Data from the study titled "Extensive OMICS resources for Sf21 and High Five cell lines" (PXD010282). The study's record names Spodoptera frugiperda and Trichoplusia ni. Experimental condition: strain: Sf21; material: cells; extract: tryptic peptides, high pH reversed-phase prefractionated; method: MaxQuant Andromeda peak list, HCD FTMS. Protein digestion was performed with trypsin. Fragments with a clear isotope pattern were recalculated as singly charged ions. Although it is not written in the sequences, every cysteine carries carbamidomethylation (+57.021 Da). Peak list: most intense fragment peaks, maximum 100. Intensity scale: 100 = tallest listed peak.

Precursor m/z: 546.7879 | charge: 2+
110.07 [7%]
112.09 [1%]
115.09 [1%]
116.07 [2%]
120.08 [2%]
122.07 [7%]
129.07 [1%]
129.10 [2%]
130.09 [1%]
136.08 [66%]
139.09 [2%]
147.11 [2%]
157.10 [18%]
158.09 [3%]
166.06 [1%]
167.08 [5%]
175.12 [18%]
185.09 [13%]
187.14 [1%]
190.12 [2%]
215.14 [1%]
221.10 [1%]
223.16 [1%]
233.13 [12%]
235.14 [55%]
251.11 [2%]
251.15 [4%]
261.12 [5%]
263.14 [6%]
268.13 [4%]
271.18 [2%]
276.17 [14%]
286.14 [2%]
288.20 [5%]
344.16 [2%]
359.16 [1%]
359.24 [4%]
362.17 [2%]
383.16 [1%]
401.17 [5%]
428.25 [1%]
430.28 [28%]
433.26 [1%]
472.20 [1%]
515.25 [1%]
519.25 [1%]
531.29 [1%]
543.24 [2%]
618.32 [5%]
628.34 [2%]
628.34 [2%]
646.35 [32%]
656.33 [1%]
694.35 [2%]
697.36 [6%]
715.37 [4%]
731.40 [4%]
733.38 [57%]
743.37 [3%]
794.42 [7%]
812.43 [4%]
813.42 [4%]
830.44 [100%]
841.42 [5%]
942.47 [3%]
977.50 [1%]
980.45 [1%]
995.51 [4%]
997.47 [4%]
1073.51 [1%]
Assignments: y1+ +R at 175.12 | y2+ +L at 288.20 | y3+ +A at 359.24 | y4+ +A at 430.28 | y6+ +TD at 646.35 | y7+ +S at 733.38 | y8+ +P at 830.44 | b2+ +YV at 263.14 | y1-NH3+ at 158.09 | y2-NH3+ at 271.18 | y6-H2O+ at 628.34 | y7-H2O+ at 715.37 | y8-H2O+ at 812.43 | y8-NH3+ at 813.42 | a2+ at 235.14 | int. PS-CO at 157.10 | int. PS-H2O at 167.08 | int. PS at 185.09 | int. PST-H2O at 268.13 | int. PST at 286.14 | int. TDAA at 359.16 | int. PSTD at 401.17 | int. PSTDA at 472.20 | int. PSTDAA at 543.24 | R-NH3 immonium at 112.09 | Y immonium at 136.08
Sequence: YVPSTDAALR
Est. probability: 99%
Chemical formula: C48H77N13O16
Calculated monoisotopic mass: 1091.5611 Da
Bonds covered: 7 of 9
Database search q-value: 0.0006
Organism: Spodoptera frugiperda
Precursor neutral mass: 1091.561 Da